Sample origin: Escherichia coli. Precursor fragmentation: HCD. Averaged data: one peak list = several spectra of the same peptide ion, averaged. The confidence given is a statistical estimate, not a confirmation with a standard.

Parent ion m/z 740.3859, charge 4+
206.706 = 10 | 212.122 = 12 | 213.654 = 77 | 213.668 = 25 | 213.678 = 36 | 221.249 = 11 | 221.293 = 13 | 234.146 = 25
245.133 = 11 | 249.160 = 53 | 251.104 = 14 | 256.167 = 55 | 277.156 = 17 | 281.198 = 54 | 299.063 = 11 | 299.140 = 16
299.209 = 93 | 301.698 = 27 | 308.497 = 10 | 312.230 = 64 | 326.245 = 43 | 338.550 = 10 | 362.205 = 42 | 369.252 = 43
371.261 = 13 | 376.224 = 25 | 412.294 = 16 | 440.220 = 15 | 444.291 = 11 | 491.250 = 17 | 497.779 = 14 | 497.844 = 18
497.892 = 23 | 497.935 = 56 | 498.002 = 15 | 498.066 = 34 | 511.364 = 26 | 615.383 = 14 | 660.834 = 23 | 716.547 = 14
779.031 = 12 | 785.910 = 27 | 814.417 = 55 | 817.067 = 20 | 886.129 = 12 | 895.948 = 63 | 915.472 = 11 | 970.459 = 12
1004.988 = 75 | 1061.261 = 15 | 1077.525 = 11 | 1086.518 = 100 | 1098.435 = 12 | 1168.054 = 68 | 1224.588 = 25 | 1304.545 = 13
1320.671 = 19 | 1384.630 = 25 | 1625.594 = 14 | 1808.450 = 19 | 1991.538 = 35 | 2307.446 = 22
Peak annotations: 234.15 is y2 +SK, 362.21 is y4 +GA, 491.25 is y5 +E, 1320.67 is y13, 660.83 is y13²⁺, 785.91 is y15²⁺ +HI, 814.42 is y16²⁺ +G, 895.95 is y17²⁺ +Y, 1004.99 is y19²⁺ +SM, 1086.52 is y20²⁺ +Y, 1168.05 is y21²⁺ +Y, 779.03 is y21³⁺, 1224.59 is y22²⁺ +L, 299.21 is b3 +AKV, 412.29 is b4 +L, 511.36 is b5 +V, 1077.53 is y20-H2O²⁺, 281.20 is b3-H2O, 249.16 is int(LY-CO), 251.10 is int(YS), 277.16 is int(LY), 312.23 is int(VLV), 326.25 is int(LVL), 376.22 is int(VLY), 440.22 is int(LYY)
Candidate peptides: {"AKVLVLYYSMYGHIETMARAVAEGASK": 0.99}
Calculated monoisotopic mass: 2957.5143 Da; Matched intensity: 55%; Backbone bonds with an ion: 13 of 26; Protein: NAD(P)H dehydrogenase (quinone) (wrbA, P0A8G6); Residues: 2-28; Protein's organism: Escherichia coli; Order not shown by the fragments: A1-V3, S9-M10, H13-I14, E15-A22, G24-A25, S26-K27